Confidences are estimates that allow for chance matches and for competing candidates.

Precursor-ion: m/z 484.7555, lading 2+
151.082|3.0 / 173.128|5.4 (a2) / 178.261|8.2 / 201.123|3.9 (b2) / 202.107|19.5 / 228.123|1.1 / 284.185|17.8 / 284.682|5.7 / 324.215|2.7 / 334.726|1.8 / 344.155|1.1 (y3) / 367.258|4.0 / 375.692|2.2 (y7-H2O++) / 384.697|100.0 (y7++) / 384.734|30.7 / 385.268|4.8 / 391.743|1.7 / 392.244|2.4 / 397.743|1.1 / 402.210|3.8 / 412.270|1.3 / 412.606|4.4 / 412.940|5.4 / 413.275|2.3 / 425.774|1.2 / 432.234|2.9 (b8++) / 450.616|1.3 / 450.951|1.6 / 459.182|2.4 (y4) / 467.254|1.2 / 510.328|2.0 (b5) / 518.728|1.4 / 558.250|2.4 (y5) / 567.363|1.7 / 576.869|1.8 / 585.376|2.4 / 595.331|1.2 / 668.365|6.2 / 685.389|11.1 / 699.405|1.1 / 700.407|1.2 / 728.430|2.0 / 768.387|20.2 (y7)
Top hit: SLPLVDTHS, probability 99%
PTMs: none | Monoisotopic mass: 967.4975 Da | Precursor mass error: -1.0 ppm | Backbone bonds with an ion: 5 of 8 | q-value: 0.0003 | Protein match: Vimentin (VIM, P08670) | Location: 430-438 | Measured neutral mass: 967.496 Da

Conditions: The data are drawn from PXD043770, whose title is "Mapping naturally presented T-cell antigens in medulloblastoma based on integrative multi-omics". The sample under study is from Homo sapiens. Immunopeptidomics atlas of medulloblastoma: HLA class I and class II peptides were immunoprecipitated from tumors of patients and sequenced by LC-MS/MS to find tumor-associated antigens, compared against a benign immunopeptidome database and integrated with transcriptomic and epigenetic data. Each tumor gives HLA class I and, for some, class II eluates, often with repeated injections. The sample: material: brain tumor tissue; clinical group: medulloblastoma; extract: HLA class I immunoprecipitation (W6/32). Keep in mind that nobody digested this sample with a protease before measuring it. Precursors were fragmented using CID; instrument: Orbitrap Fusion Lumos.